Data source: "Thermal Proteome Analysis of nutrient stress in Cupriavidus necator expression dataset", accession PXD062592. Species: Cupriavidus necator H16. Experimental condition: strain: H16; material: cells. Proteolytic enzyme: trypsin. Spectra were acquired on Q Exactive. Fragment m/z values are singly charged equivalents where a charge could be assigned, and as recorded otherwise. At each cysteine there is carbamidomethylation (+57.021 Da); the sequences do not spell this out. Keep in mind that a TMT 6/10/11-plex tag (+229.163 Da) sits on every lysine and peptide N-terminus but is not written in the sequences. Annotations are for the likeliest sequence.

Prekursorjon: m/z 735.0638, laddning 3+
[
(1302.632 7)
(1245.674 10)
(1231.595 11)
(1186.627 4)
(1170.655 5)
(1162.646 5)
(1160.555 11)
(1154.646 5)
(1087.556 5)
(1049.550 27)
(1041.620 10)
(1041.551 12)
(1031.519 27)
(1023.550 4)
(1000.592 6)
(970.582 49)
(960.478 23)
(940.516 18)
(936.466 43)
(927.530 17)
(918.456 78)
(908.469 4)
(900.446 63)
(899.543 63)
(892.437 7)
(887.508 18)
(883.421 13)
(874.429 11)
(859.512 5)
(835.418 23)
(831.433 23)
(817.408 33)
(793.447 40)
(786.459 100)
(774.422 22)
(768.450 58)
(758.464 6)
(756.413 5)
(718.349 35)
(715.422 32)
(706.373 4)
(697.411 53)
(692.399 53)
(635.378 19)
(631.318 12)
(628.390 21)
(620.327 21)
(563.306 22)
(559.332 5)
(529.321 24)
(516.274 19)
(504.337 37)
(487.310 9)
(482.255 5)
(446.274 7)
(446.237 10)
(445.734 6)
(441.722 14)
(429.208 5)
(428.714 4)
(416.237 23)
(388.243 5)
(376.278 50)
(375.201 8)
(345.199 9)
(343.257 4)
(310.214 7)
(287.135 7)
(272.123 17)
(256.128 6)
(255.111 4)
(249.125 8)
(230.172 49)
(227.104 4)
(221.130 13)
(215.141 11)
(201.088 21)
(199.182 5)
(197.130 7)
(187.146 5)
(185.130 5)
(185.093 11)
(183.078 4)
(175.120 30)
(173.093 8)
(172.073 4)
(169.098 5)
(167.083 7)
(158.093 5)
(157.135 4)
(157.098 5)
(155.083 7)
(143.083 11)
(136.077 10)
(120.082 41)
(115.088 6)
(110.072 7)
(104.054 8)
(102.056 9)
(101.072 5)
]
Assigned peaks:
376.278 y1 +K
504.337 y2 +Q
635.378 y3 +M
692.399 y4 +G
793.447 y5 +T
940.516 y6 +F
1154.646 y8 +LT
345.199 b1 +D
416.237 b2 +A
563.306 b3 +F
620.327 b4 +G
835.418 b6 +NT
936.466 b7 +T
1049.550 b8 +L
487.310 y2-NH3
1023.550 y7-H2O
817.408 b6-H2O
918.456 b7-H2O
1245.674 b10-H2O
388.243 a2
908.469 a7
101.072 immonium Q
104.054 immonium M
120.082 immonium F
230.172 tag ion
Candidates:
  DAFGNTTLLTFTGMQK (99%)
Formula: C93[13C]8H161N21[15N]2O29S
Precursor error: -2.9 ppm
Intensity explained: 37%
Cleavages seen: 13 of 15
Protein match: Outer-membrane lipoprotein carrier protein (lolA, Q0KDL8)
Position in protein: 174-189
Species: Cupriavidus necator
Stretches of unproven order: N5-T6, L9-T10